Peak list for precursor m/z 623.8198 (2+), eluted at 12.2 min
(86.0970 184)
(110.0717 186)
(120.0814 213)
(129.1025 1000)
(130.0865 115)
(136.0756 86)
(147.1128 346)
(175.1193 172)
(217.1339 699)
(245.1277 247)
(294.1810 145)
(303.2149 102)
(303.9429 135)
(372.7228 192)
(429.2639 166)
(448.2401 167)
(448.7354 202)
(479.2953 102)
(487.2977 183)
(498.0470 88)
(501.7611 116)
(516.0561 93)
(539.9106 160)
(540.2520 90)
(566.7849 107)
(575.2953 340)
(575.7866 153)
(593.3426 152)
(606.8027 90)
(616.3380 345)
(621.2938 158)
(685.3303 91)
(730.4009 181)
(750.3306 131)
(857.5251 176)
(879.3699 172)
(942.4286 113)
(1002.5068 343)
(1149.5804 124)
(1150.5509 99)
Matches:
- PFGNTHNK(cam)FK (90%)
Modifications: carbamidomethylation on K8 | Molecular formula: C57H83N17O15 | Theoretical neutral mass: 1245.6255 Da | Precursor error: -0.3 ppm | Intensity explained: 57% | Protein: Creatine kinase M-type (Ckm, P07310) | Organism: Mus musculus | Observed mass: 1245.625 Da | Order not fixed by the main ion series: G3-T5
Fragment assignments:
129.1025	y1-H2O
217.1339	a2
147.1128	y1
1002.5068	y8
575.2953	y9++
245.1277	b2
120.0814	imm. F
110.0717	imm. H
730.4009	y5
593.3426	y4
294.1810	y2
750.3306	b7-H2O
1149.5804	y9
501.7611	y8++
130.0865	y1-NH3
566.7849	y9-NH3++
479.2953	y3

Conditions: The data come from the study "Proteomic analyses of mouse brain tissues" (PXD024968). This one is from Mus musculus. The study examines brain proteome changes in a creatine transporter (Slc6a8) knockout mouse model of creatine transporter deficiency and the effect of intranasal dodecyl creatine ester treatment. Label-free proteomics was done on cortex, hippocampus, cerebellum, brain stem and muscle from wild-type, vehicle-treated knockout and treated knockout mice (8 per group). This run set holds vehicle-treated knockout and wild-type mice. For digestion, trypsin was used. For these measurements the instrument was Q Exactive HF and fragmentation was done by HCD.